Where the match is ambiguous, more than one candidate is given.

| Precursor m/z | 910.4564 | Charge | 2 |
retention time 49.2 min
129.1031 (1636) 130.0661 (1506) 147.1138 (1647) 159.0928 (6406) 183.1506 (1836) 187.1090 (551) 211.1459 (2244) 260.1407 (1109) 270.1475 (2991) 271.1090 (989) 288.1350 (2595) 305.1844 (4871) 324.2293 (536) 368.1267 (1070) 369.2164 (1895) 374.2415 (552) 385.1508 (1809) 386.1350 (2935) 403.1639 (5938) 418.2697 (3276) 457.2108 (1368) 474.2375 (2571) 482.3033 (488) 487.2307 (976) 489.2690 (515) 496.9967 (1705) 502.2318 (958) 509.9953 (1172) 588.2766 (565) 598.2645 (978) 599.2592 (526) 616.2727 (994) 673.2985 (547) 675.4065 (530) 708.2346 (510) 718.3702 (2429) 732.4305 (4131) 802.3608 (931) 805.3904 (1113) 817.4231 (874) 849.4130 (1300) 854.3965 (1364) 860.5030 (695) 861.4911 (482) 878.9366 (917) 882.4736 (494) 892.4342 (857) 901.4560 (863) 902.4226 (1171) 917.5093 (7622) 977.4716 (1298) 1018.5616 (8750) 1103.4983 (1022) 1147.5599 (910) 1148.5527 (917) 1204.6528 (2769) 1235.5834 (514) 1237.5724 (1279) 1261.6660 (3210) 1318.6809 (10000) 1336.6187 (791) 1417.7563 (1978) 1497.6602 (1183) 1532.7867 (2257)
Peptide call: WTDVGGWTGQGGSILGTK - 0.99
Modifications: none
Chemical formula: C81H122N22O26
Calculated monoisotopic mass: 1818.8901 Da
Backbone bonds with an ion: 14 of 17
Species: Homo sapiens
Measured neutral mass: 1818.898 Da
Residues the ladder does not order: G12-I14, G16-T17
Interpreted peaks: 147.11: y1 +K; 305.18: y3 +GT; 418.27: y4 +L; 675.41: y7 +GSI; 732.43: y8 +G; 860.50: y9 +Q; 917.51: y10 +G; 1018.56: y11 +T; 1204.65: y12 +W; 1261.67: y13 +G; 1318.68: y14 +G; 1417.76: y15 +V; 1532.79: y16 +D; 817.42: y17^2 +T; 288.14: b2 +WT; 403.16: b3 +D; 502.23: b4 +V; 616.27: b6 +GG; 802.36: b7 +W; 129.10: y1-H2O; 385.15: b3-H2O; 598.26: b6-H2O; 260.14: a2; 474.24: a4; 901.46: precursor-H2O^2; 159.09: Imm-W

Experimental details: Species of origin: Homo sapiens. Tandem mass spectra were obtained by HCD.